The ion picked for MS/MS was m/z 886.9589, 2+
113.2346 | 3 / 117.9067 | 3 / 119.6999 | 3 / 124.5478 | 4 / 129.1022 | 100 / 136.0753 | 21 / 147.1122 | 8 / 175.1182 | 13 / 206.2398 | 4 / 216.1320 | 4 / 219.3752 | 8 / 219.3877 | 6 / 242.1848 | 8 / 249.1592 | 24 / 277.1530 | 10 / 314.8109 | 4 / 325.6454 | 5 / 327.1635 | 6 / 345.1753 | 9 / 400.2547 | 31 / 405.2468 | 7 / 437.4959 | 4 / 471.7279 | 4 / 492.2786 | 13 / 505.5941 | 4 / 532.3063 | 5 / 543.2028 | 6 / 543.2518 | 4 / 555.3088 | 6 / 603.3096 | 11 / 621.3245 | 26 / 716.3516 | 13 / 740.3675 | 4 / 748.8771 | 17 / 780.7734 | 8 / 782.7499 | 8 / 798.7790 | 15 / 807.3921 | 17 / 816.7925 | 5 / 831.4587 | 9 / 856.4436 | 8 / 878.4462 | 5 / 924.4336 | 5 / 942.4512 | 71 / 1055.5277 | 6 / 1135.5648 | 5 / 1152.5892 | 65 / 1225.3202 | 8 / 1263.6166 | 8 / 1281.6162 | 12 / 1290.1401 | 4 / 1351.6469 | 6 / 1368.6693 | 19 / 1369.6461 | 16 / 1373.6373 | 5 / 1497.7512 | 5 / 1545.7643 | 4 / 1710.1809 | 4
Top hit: YLKSEPIPESNDGPVK
Certainty: confident
Calculated mass: 1771.8992 Da
Mass error: +2.3 ppm
Bonds covered: 9 of 15
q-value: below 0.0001
From protein: Protein disulfide-isomerase A3 (PDIA3, P30101)
Residues: 364-379
Ions assigned:
* 129.1022 = y(1)-H2O
* 942.4512 = y(9)
* 1152.5892 = y(11)
* 400.2547 = y(4)
* 621.3245 = b(5)
* 249.1592 = a(2)
* 136.0753 = immonium Y
* 1368.6693 = y(13)
* 748.8771 = y(14)++
* 492.2786 = b(4)
* 716.3516 = y(7)
* 1281.6162 = y(12)
* 603.3096 = b(5)-H2O
* 277.1530 = b(2)
* 345.1753 = int(KSE)
* 831.4587 = b(7)
* 147.1122 = y(1)
* 242.1848 = int(LK)
* 1263.6166 = y(12)-H2O
* 405.2468 = b(3)
* 327.1635 = int(KSE-H2O)
* 1351.6469 = y(13)-NH3
* 1055.5277 = y(10)
* 543.2028 = int(PESND)
* 1373.6373 = b(12)
* 1135.5648 = y(11)-NH3
* 878.4462 = precursor-NH3++
* 924.4336 = y(9)-H2O
* 471.7279 = y(9)++
* 216.1320 = int(KS)
* 740.3675 = y(14)-NH3++

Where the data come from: Species sampled: Homo sapiens. Experimental condition: material: lung tissue, laser capture microdissected; clinical group: non-fibrotic control. enzyme=trypsin. Peptides were fragmented with HCD and the spectra were recorded on Q Exactive HF.